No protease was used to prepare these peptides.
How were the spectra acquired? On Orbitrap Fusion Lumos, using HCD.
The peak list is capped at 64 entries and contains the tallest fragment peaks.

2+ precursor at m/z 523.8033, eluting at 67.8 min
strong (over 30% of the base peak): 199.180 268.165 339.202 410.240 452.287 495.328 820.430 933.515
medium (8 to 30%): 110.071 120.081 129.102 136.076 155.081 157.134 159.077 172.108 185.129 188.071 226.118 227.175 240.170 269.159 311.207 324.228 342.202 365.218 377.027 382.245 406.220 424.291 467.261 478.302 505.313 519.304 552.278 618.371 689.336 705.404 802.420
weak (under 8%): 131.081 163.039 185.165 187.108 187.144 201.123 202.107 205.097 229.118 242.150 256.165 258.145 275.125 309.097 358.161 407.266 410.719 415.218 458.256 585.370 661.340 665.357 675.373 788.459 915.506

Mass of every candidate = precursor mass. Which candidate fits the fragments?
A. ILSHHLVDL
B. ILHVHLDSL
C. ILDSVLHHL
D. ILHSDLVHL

Answer: C (ILDSVLHHL). Matched b and y ions stand at 7 for A, 7 for B, 13 for C and 8 for D.

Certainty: confident, 99%
Peak annotations: 269.159 y2, 406.220 y3, 519.304 y4, 618.371 y5, 705.404 y6, 820.430 y7, 410.719 y7++, 933.515 y8, 467.261 y8++, 227.175 b2, 342.202 b3, 915.506 b8, 458.256 b8++, 802.420 y7-H2O, 199.180 a2, 415.218 internal LDSV, 110.071 immonium H